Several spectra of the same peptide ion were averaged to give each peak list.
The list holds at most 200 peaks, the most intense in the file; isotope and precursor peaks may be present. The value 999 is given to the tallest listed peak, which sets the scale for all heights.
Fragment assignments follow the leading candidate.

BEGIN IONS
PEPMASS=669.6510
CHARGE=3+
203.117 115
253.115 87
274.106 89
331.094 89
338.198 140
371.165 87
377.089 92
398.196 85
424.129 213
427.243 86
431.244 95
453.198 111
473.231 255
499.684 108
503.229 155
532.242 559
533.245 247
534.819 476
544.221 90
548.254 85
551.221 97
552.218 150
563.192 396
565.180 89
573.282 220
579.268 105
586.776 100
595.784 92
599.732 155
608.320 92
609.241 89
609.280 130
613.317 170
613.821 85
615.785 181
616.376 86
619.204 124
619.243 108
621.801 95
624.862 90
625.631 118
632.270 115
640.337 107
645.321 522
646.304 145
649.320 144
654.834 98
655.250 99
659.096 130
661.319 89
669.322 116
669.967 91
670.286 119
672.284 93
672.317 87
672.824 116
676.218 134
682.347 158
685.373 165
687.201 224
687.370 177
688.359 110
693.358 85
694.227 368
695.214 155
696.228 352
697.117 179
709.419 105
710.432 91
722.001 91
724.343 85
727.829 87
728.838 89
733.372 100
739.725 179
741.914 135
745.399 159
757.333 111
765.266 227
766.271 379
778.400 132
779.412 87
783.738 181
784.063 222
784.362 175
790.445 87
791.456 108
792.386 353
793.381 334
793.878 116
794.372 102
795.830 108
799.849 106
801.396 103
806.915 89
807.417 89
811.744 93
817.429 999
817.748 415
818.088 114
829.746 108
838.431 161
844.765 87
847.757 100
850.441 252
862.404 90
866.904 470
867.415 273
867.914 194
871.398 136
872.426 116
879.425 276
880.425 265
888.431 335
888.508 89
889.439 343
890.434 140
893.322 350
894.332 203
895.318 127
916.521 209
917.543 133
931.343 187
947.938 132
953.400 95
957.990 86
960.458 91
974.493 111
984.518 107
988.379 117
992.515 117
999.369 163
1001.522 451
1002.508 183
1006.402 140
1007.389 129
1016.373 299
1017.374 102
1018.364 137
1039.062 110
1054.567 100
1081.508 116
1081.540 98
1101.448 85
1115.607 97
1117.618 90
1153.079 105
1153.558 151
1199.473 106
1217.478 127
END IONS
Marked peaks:
- y8, 1001.522
- b5, 563.192
- b6, 694.227
- b8, 893.322
- y7 13C, 889.439
- y7, 888.431
- y3, 473.231
- b7, 765.266
- b8 13C, 894.332
- y8 13C, 1002.508
- y5, 687.370
- y6-NH3, 784.362
- y10-NH3^2, 613.317
- y7 13C2, 890.434
- b9, 1006.402
- y7-NH3, 871.398
- b6-H2O, 676.218
- b9 13C, 1007.389
- b9-H2O, 988.379
- y6, 801.396
- b3-H2O, 377.089
- y14^2 13C, 807.417
- y14^2, 806.915
- y10-NH3^2 13C, 613.821
- b10-H2O, 1101.448
Top candidate: M(+15.99)SC(+57.02)PAMAQLLSNTLYYK (good); else MSC(+57.02)PAM(+15.99)AQLLSNTLYYK (speculative)
Mods: oxidation on M1 and carbamidomethylation on C3; Molecular formula: C87H139N21O27S3

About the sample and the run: Source species: Zea mays. MS2 fragmentation method: CID.